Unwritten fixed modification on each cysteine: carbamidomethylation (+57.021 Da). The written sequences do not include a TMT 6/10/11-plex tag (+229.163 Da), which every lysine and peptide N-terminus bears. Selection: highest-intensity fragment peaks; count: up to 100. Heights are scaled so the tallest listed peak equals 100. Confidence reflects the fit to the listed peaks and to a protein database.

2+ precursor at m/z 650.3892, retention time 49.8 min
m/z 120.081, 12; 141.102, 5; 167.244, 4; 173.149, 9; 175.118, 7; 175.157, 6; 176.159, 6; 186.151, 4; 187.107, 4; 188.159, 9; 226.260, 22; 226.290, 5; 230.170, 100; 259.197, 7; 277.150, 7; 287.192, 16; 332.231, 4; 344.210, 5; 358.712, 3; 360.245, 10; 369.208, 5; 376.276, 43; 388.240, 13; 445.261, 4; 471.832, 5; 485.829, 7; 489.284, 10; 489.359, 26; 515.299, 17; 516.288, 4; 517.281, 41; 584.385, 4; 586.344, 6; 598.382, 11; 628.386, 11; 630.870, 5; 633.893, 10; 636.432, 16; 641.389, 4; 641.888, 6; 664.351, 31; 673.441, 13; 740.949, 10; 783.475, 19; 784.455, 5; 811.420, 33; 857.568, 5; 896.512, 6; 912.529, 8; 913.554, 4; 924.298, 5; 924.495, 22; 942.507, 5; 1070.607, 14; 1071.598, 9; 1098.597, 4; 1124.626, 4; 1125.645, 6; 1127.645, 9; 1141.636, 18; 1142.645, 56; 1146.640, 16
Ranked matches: {"GTEFFLK": "99%"}
Mods: only the fixed ones; Molecular formula: C57[13C]8H100N10[15N]2O15; Theoretical neutral mass: 1298.7640 Da; Explained intensity: 51%; Backbone bonds with an ion: 6 of 6; Taxon: Homo sapiens; Observed mass: 1298.764 Da
Peak labels: tag ion (230.170), y1 (376.276), b3 (517.281), b5 (811.420), b4 (664.351), y2 (489.359), b6 (924.495), y3 (636.432), b1 (287.192), b2 (388.240), immonium F (120.081), a3 (489.284), a2 (360.245), y5 (912.529), a1 (259.197), precursor-H2O 2+ isotope (641.888), a6 (896.512), precursor-H2O 2+ (641.389)

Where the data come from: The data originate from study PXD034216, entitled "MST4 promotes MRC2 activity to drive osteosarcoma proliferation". Organism: Homo sapiens. Recorded for this sample: strain: SaOS-2; material: osteosarcoma cells; tmt mix: MST4 overexpression and empty vector control, three replicates each. Proteolysis: trypsin. Instrument used: Orbitrap Fusion. Fragmentation used: HCD.